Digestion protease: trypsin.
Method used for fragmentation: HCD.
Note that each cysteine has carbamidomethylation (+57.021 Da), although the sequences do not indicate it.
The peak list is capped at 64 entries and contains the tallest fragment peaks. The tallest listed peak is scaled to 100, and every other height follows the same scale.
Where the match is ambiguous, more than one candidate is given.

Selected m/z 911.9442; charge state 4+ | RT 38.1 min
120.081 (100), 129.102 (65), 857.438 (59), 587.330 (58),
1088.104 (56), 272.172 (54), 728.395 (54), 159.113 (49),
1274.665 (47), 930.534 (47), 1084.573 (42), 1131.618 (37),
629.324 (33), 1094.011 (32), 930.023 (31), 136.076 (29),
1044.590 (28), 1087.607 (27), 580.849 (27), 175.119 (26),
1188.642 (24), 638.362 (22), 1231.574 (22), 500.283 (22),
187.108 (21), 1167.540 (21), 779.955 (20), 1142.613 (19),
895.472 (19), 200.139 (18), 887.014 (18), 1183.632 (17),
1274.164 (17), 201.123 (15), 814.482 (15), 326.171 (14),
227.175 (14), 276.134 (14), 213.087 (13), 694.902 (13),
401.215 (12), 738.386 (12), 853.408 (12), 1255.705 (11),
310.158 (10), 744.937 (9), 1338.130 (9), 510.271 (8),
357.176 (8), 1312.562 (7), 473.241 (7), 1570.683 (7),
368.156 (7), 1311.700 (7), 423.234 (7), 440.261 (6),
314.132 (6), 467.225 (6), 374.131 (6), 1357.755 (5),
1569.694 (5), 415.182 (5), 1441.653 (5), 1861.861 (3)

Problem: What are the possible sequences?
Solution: FAKYDLDACDIQ[Deamidated]EKYPDLFQVNLEVEVEPR (very likely)

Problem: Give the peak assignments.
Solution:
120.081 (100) Imm-F, 129.102 (65) unassigned, 857.438 (59) y7, 587.330 (58) unassigned,
1088.104 (56) unassigned, 272.172 (54) y2, 728.395 (54) y6, 159.113 (49) unassigned,
1274.665 (47) unassigned, 930.534 (47) unassigned, 1084.573 (42) y9, 1131.618 (37) unassigned,
629.324 (33) y5, 1094.011 (32) b18^2, 930.023 (31) unassigned, 136.076 (29) Imm-Y,
1044.590 (28) unassigned, 1087.607 (27) unassigned, 580.849 (27) unassigned, 175.119 (26) y1,
1188.642 (24) unassigned, 638.362 (22) unassigned, 1231.574 (22) b20^2, 500.283 (22) y4,
187.108 (21) unassigned, 1167.540 (21) b19^2, 779.955 (20) unassigned, 1142.613 (19) unassigned,
895.472 (19) unassigned, 200.139 (18) internal AK, 887.014 (18) unassigned, 1183.632 (17) y10,
1274.164 (17) unassigned, 201.123 (15) unassigned, 814.482 (15) unassigned, 326.171 (14) internal PDL,
227.175 (14) unassigned, 276.134 (14) internal FQ, 213.087 (13) internal PD, 694.902 (13) unassigned,
401.215 (12) y3, 738.386 (12) b6, 853.408 (12) b7, 1255.705 (11) unassigned,
310.158 (10) unassigned, 744.937 (9) unassigned, 1338.130 (9) b22^2, 510.271 (8) b4,
357.176 (8) internal NLE, 1312.562 (7) unassigned, 473.241 (7) internal PDLF, 1570.683 (7) b13,
368.156 (7) unassigned, 1311.700 (7) y11, 423.234 (7) unassigned, 440.261 (6) unassigned,
314.132 (6) unassigned, 467.225 (6) unassigned, 374.131 (6) unassigned, 1357.755 (5) unassigned,
1569.694 (5) unassigned, 415.182 (5) internal DLDA, 1441.653 (5) b12, 1861.861 (3) b15

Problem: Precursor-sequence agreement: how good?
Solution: +2.3 ppm, based on a calculated m/z of 911.9421.

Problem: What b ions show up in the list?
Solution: b4, b6, b7, b12, b13, b15, b18, b19, b20 and b22.

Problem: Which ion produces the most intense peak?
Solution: Ion: Imm-F. m/z: 120.081. Corresponds to the immonium ion of phenylalanine.

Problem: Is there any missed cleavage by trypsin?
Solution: The sequence shows 2: after K3 and K14.